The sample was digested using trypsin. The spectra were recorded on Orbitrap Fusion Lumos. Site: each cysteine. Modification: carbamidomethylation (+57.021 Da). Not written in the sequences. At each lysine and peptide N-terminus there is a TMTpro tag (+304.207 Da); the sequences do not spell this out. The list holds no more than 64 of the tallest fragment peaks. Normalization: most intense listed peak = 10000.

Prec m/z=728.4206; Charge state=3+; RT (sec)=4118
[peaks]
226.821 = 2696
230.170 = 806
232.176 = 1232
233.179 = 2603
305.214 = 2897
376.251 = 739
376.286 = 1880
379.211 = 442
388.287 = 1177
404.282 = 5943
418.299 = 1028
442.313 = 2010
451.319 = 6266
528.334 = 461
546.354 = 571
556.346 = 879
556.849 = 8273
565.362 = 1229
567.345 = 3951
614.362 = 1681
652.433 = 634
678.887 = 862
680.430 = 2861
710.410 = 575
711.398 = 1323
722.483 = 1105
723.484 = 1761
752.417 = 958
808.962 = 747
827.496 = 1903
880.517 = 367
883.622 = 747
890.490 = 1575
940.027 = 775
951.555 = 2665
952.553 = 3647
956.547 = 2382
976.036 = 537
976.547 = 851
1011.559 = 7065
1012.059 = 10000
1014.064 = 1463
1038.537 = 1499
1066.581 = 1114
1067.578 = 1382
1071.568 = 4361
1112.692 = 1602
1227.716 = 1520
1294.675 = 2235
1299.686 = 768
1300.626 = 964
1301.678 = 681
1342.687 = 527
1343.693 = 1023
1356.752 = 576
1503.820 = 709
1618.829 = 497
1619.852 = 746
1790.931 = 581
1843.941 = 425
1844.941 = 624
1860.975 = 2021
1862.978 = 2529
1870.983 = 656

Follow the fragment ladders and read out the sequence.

A precursor at m/z 728.4206 with charge 3+ means a neutral mass of 2182.240 Da.

y series (read from the C-terminus; start 19.018, water plus a proton):
y1 451.319: +432.301 = K(+304.21)
y2 883.622: +432.303 = K(+304.21)
y ion 1112.692: +229.070 = a gap that fits D + N (order open)
y ion 1227.716: +115.024 = maybe D
y ion 1356.752: +129.036 = E
y ion 1503.820: +147.068 = F
Delta mass, final y ion to intact peptide (MH+): 679.43 = a gap, not read here

The b-ion series, read from the N-terminus, with a start of 1.007 (one proton):
b1 404.282: +403.275 = V with the terminal +304.21
b2 567.345: +163.063 = Y
b3 680.430: +113.085 = L/I
b4 827.496: +147.066 = F
b5 956.547: +129.051 = E
b6 1071.568: +115.021 = maybe D
b ion 1300.626: +229.058 = a gap that fits D + N (order open)
The gap from the last b ion to the whole peptide (MH+, less water) is 864.61, which corresponds to maybe K(+304.21) + K(+304.21)

Putting the steps together: VYLFE[115.021][229.058]KK. This is not a full sequence. Leu and Ile weigh the same, so both are written L.

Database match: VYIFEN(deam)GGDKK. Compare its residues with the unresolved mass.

N(deam) weighs 115.027, for the gap of 115.021.
GGD weighs 229.070, for the gap of 229.058.
Whole peptide: calculated 2182.246 Da, measured 2182.240.

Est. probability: 0.99
Marked peaks: 305.214 is whole tag | 376.286 is a_1 | 404.282 is b_1 | 442.313 is y_2++ | 451.319 is y_1 | 528.334 is y_4++ | 556.849 is y_5++ | 567.345 is b_2 | 614.362 is y_6++ | 652.433 is a_3 | 678.887 is y_7++ | 680.430 is b_3 | 752.417 is y_8++ | 808.962 is y_9++ | 827.496 is b_4 | 883.622 is y_2 | 890.490 is y_10++ | 956.547 is b_5 | 1071.568 is b_6 | 1112.692 is y_5 | 1227.716 is y_6 | 1300.626 is b_9 | 1356.752 is y_7 | 1503.820 is y_8